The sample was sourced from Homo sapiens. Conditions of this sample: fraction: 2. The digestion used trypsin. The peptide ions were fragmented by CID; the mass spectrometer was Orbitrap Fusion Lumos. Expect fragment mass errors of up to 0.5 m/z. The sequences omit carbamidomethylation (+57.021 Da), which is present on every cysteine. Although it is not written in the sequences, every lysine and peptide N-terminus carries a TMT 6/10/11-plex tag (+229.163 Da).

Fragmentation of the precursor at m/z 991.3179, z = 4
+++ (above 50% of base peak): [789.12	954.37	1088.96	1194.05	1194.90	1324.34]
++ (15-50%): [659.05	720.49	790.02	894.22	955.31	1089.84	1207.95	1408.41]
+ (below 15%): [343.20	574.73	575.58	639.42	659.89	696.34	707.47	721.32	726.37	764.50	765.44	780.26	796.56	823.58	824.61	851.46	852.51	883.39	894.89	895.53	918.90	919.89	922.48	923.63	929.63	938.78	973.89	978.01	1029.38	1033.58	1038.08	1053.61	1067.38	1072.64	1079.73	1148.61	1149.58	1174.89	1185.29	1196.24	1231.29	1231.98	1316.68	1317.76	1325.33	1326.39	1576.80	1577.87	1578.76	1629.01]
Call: LPQALAPLPPRLPELAPTAPLPYPAPEASGPPAVAPR
Probability correct: 0.90
Modifications: only the fixed ones
Formula: C183[13C]4H298N45[15N]O48
Backbone bonds with an ion: 12 of 36
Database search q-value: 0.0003
Protein match: Vacuolar protein sorting-associated protein 37B (VPS37B, Q9H9H4)
Location: 169-205
Organism: Homo sapiens
Measured neutral mass: 3961.242 Da
Fragment annotation: 574.73: y12(2+), 639.42: b4, 659.05: y14(2+), 707.47: y7, 764.50: y8, 765.44: y8 iso1, 789.12: y16(2+), 823.58: b6, 824.61: b6 iso1, 851.46: y9, 852.51: y9 iso1, 894.22: y18(2+), 922.48: y10, 929.63: y19(2+), 954.37: b16(2+), 1053.61: b18(2+), 1079.73: b19-H2O(2+), 1088.96: b19(2+), 1148.61: y12, 1149.58: y12 iso1, 1194.05: b21(2+), 1316.68: y14, 1317.76: y14 iso1, 1576.80: y16, 1577.87: y16 iso1